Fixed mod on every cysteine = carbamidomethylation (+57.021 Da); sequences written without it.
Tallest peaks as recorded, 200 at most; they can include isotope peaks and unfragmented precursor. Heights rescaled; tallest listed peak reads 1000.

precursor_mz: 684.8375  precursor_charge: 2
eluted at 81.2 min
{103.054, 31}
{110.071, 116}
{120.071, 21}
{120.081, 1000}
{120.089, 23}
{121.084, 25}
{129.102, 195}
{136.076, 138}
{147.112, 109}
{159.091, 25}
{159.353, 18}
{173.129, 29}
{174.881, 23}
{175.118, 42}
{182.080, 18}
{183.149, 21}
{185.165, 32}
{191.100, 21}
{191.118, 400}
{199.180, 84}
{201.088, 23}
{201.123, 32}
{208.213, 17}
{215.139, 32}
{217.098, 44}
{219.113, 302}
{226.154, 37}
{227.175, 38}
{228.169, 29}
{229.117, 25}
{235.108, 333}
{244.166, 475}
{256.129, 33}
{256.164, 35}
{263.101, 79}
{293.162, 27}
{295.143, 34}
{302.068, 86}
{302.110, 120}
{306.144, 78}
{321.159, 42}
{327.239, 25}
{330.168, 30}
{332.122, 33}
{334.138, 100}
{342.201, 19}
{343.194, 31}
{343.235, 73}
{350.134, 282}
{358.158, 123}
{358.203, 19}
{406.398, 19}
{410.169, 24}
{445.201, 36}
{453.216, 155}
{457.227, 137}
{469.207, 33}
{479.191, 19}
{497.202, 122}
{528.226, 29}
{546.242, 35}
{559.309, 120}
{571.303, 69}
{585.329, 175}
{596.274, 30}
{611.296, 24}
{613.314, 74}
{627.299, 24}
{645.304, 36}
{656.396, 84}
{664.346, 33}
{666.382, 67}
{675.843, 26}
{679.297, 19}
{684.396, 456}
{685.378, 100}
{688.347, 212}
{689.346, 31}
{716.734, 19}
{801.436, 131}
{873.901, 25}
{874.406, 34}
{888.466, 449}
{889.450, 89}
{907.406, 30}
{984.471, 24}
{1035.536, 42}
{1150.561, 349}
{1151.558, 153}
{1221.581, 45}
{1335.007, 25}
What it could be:
1. FAN(+0.98)FSIESEVPK (99%)
Modifications: deamidation on N3
Precursor error: -0.3 ppm
Bond coverage: 10 of 11
Order taken from the database: S8-E9
Peaks accounted for: 147.112 is y1, 244.166 is y2, 343.235 is y3, 559.309 is y5, 688.347 is y6, 801.436 is y7, 888.466 is y8, 1035.536 is y9, 1150.561 is y10, 1221.581 is y11, 611.296 is y11(2+), 219.113 is b2, 334.138 is b3, 129.102 is y1-H2O, 226.154 is y2-H2O, 191.118 is a2, 306.144 is a3, 173.129 is int(SI-CO), 201.123 is int(SI), 217.098 is int(FS-H2O), 229.117 is int(EV), 235.108 is int(FS), 263.101 is int(N(+0.98)F), 330.168 is int(SIE), 332.122 is int(N(+0.98)FS-H2O), 350.134 is int(N(+0.98)FS), 120.081 is imm F, 121.084 is imm F 13C, 689.346 is y6 13C, 1151.558 is y10 13C

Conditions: The origin of the sample is Arabidopsis thaliana. Sample details: strain: Columbia-0; genotype: wild type. Peptides were generated by digestion with trypsin. Instrument and fragmentation method: Q Exactive HF, HCD.